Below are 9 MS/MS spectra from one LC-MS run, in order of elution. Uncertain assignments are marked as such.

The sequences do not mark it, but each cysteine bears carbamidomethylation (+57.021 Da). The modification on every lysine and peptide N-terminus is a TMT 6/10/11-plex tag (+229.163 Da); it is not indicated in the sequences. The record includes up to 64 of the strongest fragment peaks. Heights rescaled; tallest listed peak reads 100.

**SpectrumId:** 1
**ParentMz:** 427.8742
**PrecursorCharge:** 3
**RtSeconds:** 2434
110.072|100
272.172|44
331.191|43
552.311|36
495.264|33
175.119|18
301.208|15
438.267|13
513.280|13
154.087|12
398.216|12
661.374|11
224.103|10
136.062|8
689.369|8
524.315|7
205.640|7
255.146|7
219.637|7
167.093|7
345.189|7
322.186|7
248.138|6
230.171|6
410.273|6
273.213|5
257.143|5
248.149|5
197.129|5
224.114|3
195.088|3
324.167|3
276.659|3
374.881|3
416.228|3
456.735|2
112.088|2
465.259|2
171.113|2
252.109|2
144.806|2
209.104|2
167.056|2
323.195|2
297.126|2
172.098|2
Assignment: AHGGHPGS(ph)PR
Reliability: high, 99%
Competing matches: none in contention
Marked peaks:
Imm-H: 110.072
Imm-R-NH3: 112.088
internal HG-CO: 167.093
y1: 175.119
internal HG: 195.088
b2^2+: 219.637
whole tag: 230.171
y5-H3PO4^2+: 248.138
b3^2+: 248.149
internal HGG: 252.109
y2-NH3: 255.146
y2: 272.172
a1: 273.213
b4^2+: 276.659
y5^2+: 297.126
b1: 301.208
b5^2+: 345.189
y4-H3PO4: 398.216
a2: 410.273
b2: 438.267
b8-H3PO4^2+: 456.735
y5-H3PO4: 495.264
a4: 524.315
b4: 552.311
a5: 661.374
b5: 689.369

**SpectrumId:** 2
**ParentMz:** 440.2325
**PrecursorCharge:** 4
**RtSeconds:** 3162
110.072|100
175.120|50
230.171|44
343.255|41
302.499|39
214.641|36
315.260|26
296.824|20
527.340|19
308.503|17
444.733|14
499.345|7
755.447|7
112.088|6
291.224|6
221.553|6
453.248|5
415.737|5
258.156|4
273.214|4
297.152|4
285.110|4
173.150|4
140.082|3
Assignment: LPSLDHRDS(ph)PRR
Reliability: fairly high, 90%
Competing matches: none in contention
Marked peaks:
Imm-H: 110.072
Imm-R-NH3: 112.088
y1: 175.120
y3^2+: 214.641
whole tag: 230.171
a1: 315.260
b1: 343.255
prec-H3PO4^4+: 415.737
y7-H3PO4^2+: 453.248
a3: 499.345
b3: 527.340
b5: 755.447

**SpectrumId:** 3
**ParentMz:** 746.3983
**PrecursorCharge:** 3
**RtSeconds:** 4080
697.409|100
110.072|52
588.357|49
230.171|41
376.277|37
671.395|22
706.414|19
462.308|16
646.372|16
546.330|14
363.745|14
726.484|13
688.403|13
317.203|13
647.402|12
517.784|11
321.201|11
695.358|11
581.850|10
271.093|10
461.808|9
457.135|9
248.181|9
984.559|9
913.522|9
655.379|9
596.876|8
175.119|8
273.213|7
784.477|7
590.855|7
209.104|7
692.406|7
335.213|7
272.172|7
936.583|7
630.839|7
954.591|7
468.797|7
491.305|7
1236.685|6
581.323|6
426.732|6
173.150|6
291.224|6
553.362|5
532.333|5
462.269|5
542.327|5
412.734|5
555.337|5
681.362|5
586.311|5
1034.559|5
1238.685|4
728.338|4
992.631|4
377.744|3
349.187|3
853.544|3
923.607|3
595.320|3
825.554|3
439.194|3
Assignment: RSS(ph)VLVTHAELM(ox)PDK
Reliability: low, 50%
Competing matches: RS(ph)SVLVTHAELM(ox)PDK (low, 45%)
Marked peaks for the leading candidate:
Imm-H: 110.072
whole tag: 230.171
b4-H3PO4^2+: 321.201
y1: 376.277
b5-H3PO4^2+: 377.744
b5^2+: 426.732
internal THAE: 439.194
y2: 491.305
b7-H2O^2+: 517.784
b3-H3PO4: 542.327
b8-H3PO4^2+: 546.330
b9-H3PO4^2+: 581.850
b8-H2O^2+: 586.311
y3: 588.357
b8^2+: 595.320
b9^2+: 630.839
b10-H3PO4^2+: 646.372
y4-CH4SO: 671.395
b10^2+: 695.358
y5-CH4SO: 784.477
b6-H3PO4: 853.544
y6-CH4SO: 913.522
b7-H3PO4: 954.591
y7-CH4SO: 984.559
b7-H2O: 1034.559

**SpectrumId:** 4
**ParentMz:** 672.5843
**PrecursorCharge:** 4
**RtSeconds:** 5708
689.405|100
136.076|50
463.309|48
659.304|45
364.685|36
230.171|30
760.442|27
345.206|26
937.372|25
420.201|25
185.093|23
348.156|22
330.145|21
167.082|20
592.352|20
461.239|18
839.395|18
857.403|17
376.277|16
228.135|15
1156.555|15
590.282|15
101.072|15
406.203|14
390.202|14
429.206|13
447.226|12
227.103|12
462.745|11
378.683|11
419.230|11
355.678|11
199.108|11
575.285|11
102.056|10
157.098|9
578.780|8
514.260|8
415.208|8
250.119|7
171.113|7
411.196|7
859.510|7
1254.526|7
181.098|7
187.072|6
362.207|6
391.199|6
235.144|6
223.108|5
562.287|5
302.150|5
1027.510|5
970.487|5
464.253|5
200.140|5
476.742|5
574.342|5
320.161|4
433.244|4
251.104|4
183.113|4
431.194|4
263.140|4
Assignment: CAES(ph)PTLGEPSYVQVAPESK
Reliability: high, 99%
Competing matches: none in contention
Marked peaks:
Imm-Q: 101.072
Imm-E: 102.056
Imm-Y: 136.076
internal PS-CO: 157.098
internal PS-H2O: 167.082
internal LG: 171.113
internal PT-H2O: 181.098
internal PS: 185.093
internal GE: 187.072
internal PT: 199.108
internal VQ-CO: 200.140
internal SY-CO: 223.108
internal EP: 227.103
internal VQ: 228.135
whole tag: 230.171
internal YV-CO: 235.144
internal SY: 251.104
internal YV: 263.140
internal PSY-H2O: 330.145
y4^2+: 345.206
internal PSY: 348.156
a1: 362.207
y1: 376.277
b1: 390.202
internal YVQ: 391.199
a2: 433.244
internal PSYV: 447.226
b2: 461.239
y2: 463.309
a3: 562.287
y3-H2O: 574.342
y19^4+: 575.285
b3: 590.282
y3: 592.352
b4-H3PO4: 659.304
y4: 689.405
y5: 760.442
b6-H3PO4: 857.403
y6: 859.510
b6-H2O: 937.372
b7-H3PO4: 970.487
b8-H3PO4: 1027.510
b9-H3PO4: 1156.555
b9: 1254.526

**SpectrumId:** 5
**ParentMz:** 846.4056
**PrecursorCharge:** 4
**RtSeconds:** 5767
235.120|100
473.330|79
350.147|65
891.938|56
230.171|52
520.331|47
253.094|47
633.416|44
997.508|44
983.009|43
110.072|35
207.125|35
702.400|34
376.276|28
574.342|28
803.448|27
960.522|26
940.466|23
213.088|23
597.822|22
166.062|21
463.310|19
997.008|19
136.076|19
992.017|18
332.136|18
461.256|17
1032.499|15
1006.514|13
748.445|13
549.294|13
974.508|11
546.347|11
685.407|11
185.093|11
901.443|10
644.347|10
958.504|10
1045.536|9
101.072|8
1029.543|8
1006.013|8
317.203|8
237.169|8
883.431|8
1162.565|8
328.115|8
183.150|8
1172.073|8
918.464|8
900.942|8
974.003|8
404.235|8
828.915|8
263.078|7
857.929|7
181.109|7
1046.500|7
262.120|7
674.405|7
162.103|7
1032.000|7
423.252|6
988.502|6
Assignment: SSGLQTPECLS(ph)REGS(ph)PIPHDPDLGSK
Reliability: fairly high, 95%
Competing matches: none in contention
Marked peaks:
Imm-Q: 101.072
Imm-H: 110.072
whole tag: 230.171
b1: 317.203
internal DPD: 328.115
internal PHD: 350.147
y1: 376.276
b2: 404.235
y6^2+: 423.252
b3: 461.256
y2: 463.310
y3: 520.331
a4: 546.347
y8^2+: 549.294
b4: 574.342
y9^2+: 597.822
y4: 633.416
a5: 674.405
b5: 702.400
y5: 748.445
b6: 803.448
b13-H3PO4^2+: 828.915
y7: 960.522
b8: 1029.543

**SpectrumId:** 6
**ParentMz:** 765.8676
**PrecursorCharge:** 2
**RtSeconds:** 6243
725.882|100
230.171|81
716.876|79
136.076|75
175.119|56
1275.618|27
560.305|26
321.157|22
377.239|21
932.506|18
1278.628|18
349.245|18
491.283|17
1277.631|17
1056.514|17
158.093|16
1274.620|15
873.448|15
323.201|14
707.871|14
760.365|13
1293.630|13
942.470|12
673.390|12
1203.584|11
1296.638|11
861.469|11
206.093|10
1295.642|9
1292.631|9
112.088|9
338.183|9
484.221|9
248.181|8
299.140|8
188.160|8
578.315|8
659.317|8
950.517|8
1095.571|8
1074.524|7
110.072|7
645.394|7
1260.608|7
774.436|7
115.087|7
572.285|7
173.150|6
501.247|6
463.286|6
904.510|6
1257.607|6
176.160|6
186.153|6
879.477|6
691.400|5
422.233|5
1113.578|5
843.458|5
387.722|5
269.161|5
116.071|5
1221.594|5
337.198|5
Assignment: FNS(ph)ITSAYYR
Reliability: high, 98%
Competing matches: none in contention
Marked peaks:
Imm-R-NH3: 112.088
Imm-Y: 136.076
y1-NH3: 158.093
y1: 175.119
whole tag: 230.171
y2-NH3: 321.157
y2: 338.183
a1: 349.245
b1: 377.239
a2: 463.286
y3-NH3: 484.221
b2: 491.283
y3: 501.247
b3-H3PO4: 560.305
y4: 572.285
y5: 659.317
b4-H3PO4: 673.390
prec-H3PO4^2+: 716.876
y6: 760.365
b5-H3PO4: 774.436
b6-H3PO4: 861.469
y7: 873.448
b7-H3PO4: 932.506
y8-H3PO4: 942.470
y9-H3PO4: 1056.514
b8-H3PO4: 1095.571

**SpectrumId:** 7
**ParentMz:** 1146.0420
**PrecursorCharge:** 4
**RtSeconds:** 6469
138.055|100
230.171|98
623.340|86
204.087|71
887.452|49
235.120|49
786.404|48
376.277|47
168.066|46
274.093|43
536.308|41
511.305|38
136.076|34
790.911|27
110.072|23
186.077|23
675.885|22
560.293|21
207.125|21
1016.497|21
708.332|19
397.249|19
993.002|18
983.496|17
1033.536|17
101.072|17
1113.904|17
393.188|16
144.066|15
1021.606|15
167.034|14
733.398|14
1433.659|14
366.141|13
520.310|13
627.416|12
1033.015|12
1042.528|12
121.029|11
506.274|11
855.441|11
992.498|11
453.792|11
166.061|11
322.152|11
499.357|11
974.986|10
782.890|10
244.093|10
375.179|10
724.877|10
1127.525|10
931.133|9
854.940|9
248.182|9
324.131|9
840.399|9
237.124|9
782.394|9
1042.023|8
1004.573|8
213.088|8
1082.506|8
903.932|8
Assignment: IRQPS(ph)IDLTDDDQTSSVPHSAISDIM(ox)SSDQETYSCK
Reliability: high, 99%
Competing matches: none in contention
Marked peaks:
Imm-Q: 101.072
Imm-H: 110.072
Imm-Y: 136.076
internal PH-CO: 207.125
whole tag: 230.171
internal PH: 235.120
internal DQ: 244.093
internal PHS: 322.152
y1: 376.277
internal PHSA: 393.188
b5-H3PO4^2+: 397.249
b6-H3PO4^2+: 453.792
b2: 499.357
internal PHSAI: 506.274
b7-H3PO4^2+: 511.305
y2: 536.308
b7^2+: 560.293
y3: 623.340
b3: 627.416
b10-H3PO4^2+: 675.885
b10^2+: 724.877
b11-H3PO4^2+: 733.398
b11^2+: 782.394
b11^2+ M+1: 782.890
y4: 786.404
b12-H3PO4^2+: 790.911
b13-H3PO4^2+: 854.940
b13-H3PO4^2+ M+1: 855.441
y5: 887.452
b13^2+: 903.932
b16-H3PO4^2+: 992.498
b16-H3PO4^2+ M+1: 993.002
y6: 1016.497
b7-H3PO4: 1021.606
b17-H3PO4^2+: 1042.023
b17-H3PO4^2+ M+1: 1042.528
b17-NH3^2+: 1082.506
y7-NH3: 1127.525

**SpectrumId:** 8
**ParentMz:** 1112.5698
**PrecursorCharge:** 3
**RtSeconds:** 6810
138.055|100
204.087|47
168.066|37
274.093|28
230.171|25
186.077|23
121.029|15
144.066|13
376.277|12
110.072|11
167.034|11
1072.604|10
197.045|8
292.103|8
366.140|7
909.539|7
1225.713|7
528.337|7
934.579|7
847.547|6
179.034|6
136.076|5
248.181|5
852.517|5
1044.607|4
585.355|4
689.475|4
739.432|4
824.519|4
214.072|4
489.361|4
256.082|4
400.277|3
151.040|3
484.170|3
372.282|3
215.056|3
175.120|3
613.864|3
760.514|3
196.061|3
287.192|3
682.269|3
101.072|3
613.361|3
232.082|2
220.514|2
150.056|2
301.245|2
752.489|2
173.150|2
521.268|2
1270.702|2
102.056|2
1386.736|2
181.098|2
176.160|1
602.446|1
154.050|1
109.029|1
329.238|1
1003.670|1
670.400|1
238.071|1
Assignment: GLQGPGLGYPTS(ph)STEDLQPGHSSASLIK
Reliability: very low, 35%
Competing matches: GLQGPGLGYPTSS(ph)TEDLQPGHSSASLIK (very low, 35%); GLQGPGLGYPTSST(ph)EDLQPGHSSASLIK (very low, 20%)
Marked peaks for the leading candidate:
Imm-Q: 101.072
Imm-E: 102.056
Imm-H: 110.072
Imm-Y: 136.076
whole tag: 230.171
b1: 287.192
a2: 372.282
y1: 376.277
b2: 400.277
y2: 489.361
b3: 528.337
b4: 585.355
y3: 602.446
y10^2+: 613.361
y10^2+ M+1: 613.864
y4: 689.475
b6: 739.432
y5: 760.514
a7: 824.519
y6: 847.547
b7: 852.517
b8: 909.539
y7: 934.579
a9: 1044.607
b9: 1072.604
y10: 1225.713
b11: 1270.702

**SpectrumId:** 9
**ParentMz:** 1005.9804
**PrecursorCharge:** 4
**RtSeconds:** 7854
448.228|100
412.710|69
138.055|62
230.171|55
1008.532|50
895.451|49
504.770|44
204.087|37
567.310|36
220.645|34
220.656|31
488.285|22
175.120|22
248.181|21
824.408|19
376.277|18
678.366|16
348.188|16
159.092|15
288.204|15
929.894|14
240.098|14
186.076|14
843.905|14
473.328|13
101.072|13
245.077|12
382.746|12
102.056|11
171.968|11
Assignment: EHAQEAIVWQQPPPTS(ph)PEPLEDEDRQTDAELR
Reliability: medium, 70%
Competing matches: EHAQEAIVWQQPPPT(ph)SPEPLEDEDRQTDAELR (very low, 20%)
Marked peaks for the leading candidate:
Imm-Q: 101.072
Imm-E: 102.056
Imm-W: 159.092
y1: 175.120
whole tag: 230.171
internal ED: 245.077
y2: 288.204
b4^2+: 348.188
b5^2+: 412.710
b6^2+: 448.228
y4: 488.285
b7^2+: 504.770
b3: 567.310
b5: 824.408
y14^2+: 843.905
b6: 895.451
b7: 1008.532

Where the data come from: The biological material was derived from Mus musculus. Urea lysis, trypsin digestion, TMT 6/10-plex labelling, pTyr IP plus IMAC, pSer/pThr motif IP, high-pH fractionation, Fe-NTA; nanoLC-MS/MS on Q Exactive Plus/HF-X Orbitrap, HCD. The proteins were cleaved with trypsin. Precursors were fragmented using HCD.